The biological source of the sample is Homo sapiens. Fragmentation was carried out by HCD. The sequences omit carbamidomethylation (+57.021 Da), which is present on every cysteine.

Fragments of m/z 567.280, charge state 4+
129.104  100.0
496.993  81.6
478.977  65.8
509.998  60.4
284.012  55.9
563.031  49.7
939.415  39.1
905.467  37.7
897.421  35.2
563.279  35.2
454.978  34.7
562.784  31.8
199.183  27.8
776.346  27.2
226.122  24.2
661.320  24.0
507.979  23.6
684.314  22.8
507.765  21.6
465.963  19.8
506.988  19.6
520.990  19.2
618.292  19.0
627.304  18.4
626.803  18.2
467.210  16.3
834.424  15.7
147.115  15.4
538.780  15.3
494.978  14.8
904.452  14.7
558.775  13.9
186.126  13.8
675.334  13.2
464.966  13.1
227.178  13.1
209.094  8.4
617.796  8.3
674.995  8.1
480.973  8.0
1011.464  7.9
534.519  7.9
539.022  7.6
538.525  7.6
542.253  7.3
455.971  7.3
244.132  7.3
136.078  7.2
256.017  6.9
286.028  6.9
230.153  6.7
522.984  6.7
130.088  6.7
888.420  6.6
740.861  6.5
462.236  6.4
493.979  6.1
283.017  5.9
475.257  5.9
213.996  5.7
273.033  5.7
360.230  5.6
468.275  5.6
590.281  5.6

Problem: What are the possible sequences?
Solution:
1. DKTKPSELDQGKYDADDNVK	99%

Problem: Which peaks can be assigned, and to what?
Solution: 129.104 -> y1-H2O | 563.031 -> precursor-NH3^4 | 939.415 -> y8 | 897.421 -> y16^2 | 563.279 -> b10-NH3^2 | 562.784 -> precursor-H2O^4 | 776.346 -> y7 | 226.122 -> b2-H2O | 661.320 -> y6 | 684.314 -> y12^2 | 507.765 -> b9^2 | 618.292 -> y11-NH3^2 | 627.304 -> y11^2 iso1 | 626.803 -> y11^2 | 147.115 -> y1 | 538.780 -> y19^4 iso1 | 675.334 -> y18^3 iso1 | 617.796 -> y11-H2O^2 | 674.995 -> y18^3 | 538.525 -> y19^4 | 542.253 -> internal-PSELD | 244.132 -> b2 | 136.078 -> immonium Y | 130.088 -> y1-NH3 | 888.420 -> y16-H2O^2 | 740.861 -> y13^2 | 475.257 -> y4 | 360.230 -> y3 | 590.281 -> y5